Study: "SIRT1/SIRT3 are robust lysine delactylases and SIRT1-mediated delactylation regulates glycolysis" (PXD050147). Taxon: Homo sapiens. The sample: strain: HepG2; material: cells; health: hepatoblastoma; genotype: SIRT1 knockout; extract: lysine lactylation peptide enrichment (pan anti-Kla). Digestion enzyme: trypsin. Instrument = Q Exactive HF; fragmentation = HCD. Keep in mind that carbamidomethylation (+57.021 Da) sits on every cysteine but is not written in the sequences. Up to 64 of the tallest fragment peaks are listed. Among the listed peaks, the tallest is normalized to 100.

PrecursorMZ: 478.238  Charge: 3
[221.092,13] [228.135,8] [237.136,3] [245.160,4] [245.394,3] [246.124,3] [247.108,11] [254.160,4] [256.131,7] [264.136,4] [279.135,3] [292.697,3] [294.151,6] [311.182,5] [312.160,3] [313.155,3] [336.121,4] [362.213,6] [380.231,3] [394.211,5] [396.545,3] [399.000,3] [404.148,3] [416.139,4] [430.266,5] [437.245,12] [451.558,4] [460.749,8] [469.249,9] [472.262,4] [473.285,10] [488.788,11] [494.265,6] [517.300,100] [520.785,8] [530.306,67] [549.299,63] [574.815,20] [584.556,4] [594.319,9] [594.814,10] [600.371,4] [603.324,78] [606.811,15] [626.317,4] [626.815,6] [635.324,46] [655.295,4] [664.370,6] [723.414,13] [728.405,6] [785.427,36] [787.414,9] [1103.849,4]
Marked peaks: 787.414 is y6; 394.211 is y6(2+); 472.262 is y7(2+) +R; 520.785 is y8(2+) +P; 549.299 is y9(2+) +G; 606.811 is y10(2+) +D; 635.324 is y11(2+) +G; 221.092 is b2 +YG; 336.121 is b3 +D; 723.414 is y6-CH4SO; 362.213 is y6-CH4SO(2+); 488.788 is y8-CH4SO(2+); 517.300 is y9-CH4SO(2+); 574.815 is y10-CH4SO(2+); 603.324 is y11-CH4SO(2+); 626.317 is y11-H2O(2+); 626.815 is y11-NH3(2+); 311.182 is int GPR
Potential peptides:
  YGDGPRPPK[Lactyl]M[Oxidation]AR (confidence 0.60)
  other (confidence 0.40)
Measured neutral mass: 1431.692 Da